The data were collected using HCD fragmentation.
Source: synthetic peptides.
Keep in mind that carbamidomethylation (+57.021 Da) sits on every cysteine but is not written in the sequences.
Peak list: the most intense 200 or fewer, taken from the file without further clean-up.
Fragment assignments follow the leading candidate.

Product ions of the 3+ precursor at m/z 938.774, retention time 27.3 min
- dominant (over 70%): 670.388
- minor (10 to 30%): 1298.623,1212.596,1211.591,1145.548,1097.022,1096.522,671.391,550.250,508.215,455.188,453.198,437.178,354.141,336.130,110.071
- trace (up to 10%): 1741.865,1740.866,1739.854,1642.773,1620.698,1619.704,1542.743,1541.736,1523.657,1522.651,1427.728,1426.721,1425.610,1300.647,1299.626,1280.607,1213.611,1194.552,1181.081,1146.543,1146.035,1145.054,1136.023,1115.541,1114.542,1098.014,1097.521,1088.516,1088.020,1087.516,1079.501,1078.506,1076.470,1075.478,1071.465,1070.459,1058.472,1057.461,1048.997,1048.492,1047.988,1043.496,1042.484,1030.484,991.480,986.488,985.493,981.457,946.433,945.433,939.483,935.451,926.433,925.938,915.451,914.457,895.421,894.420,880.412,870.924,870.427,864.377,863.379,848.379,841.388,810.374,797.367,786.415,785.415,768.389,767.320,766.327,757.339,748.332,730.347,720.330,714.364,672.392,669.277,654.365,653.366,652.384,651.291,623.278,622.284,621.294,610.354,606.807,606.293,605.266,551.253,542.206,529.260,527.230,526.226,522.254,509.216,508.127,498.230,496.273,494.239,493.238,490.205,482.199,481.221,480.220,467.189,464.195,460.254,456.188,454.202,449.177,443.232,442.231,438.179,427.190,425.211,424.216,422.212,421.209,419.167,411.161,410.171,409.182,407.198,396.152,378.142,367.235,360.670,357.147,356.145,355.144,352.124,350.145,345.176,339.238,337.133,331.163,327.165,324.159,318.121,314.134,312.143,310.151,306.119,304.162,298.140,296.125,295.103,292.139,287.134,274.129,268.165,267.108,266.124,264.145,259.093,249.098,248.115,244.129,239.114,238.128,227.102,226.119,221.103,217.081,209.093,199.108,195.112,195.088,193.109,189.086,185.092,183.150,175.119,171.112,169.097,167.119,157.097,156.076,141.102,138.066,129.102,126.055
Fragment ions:
  175.12 y1 +R
  304.16 y2 +E
  460.25 y4 +GV
  670.39 y6 +PL
  785.42 y7 +D
  914.46 y8 +E
  985.49 y9 +A
  1114.54 y10 +E
  1211.59 y11 +P
  606.29 y11 2+
  1298.62 y12 +S
  1426.72 y13 +K
  1541.74 y14 +D
  1739.85 y16 +PT
  870.43 y16 2+
  1047.99 y19 2+ +PEE
  1096.52 y20 2+ +P
  1145.05 y21 2+ +P
  217.08 b2 +SE
  354.14 b3 +H
  455.19 b4 +T
  526.23 b5 +A
  623.28 b6 +P
  312.14 b6 2+
  720.33 b7 +P
  360.67 b7 2+
  1075.48 b10 +PEE
  287.13 y2-NH3
  652.38 y6-H2O
  653.37 y6-NH3
  768.39 y7-NH3
  1280.61 y12-H2O
  925.94 y17-H2O 2+
  1087.52 y20-H2O 2+
  336.13 b3-H2O
  437.18 b4-H2O
  508.22 b5-H2O
  605.27 b6-H2O
  1057.46 b10-H2O
  189.09 a2
  498.23 a5
  129.10 int GV-CO
  141.10 int AP-CO
  157.10 int GV
  167.12 int PP-CO
  169.10 int AP
  171.11 int LG
  185.09 int SP
  195.11 int PP
  199.11 int PT
  209.09 int PE-H2O
  221.10 int HT-H2O
  227.10 int PE
  239.11 int HT
  244.13 int DK
  249.10 int EH-H2O
  259.09 int EE
  267.11 int EH
  268.17 int PLG
  292.14 int HTA-H2O
  296.13 int PTD-H2O
  298.14 int PEA
  310.15 int HTA
  314.13 int PTD
  327.17 int TDK-H2O
  331.16 int DKS
  345.18 int TDK
  356.15 int PEE
  367.24 int PLGV
  421.21 int PPPE
  442.23 int PTDK
  453.20 int PPEE
  529.26 int PTDKS
  542.21 int PEAED
  550.25 int PPPEE
  669.28 int PEEPTD
  110.07 imm(H)
  337.13 b3-H2O 13C
  355.14 b3 13C
  357.15 int PEE 13C
  422.21 int PPPE 13C
  438.18 b4-H2O 13C
  443.23 int PTDK 13C
  454.20 int PPEE 13C
  456.19 b4 13C
  509.22 b5-H2O 13C
  527.23 b5 13C
  551.25 int PPPEE 13C
  654.37 y6-NH3 13C
  671.39 y6 13C
  672.39 y6 13C2
  786.42 y7 13C
  870.92 y16 2+ 13C
  926.43 y17-H2O 2+ 13C
  986.49 y9 13C
  1048.49 y19 2+ 13C
  1049.00 y19 2+ 13C2
  1058.47 b10-H2O 13C
  1088.02 y20-H2O 2+ 13C
  1088.52 y20-H2O 2+ 13C2
  1097.02 y20 2+ 13C
  1097.52 y20 2+ 13C2
  1098.01 y20 2+ 13C3
  1115.54 y10 13C
  1145.55 y21 2+ 13C
  1212.60 y11 13C
  1299.63 y12 13C
  1427.73 y13 13C
  1542.74 y14 13C
  1740.87 y16 13C
  1741.87 y16 13C2
Possible peptides:
* SEHTAPPPEEPTDKSPEAEDPLGVER [99%]
Elemental formula: C119H184N32O47; Matched intensity: 78%; Bonds covered: 19 of 25; Neutral mass: 2813.300 Da; Order not shown by the fragments: S1-E2, P8-E10, P11-T12, P21-L22, G23-V24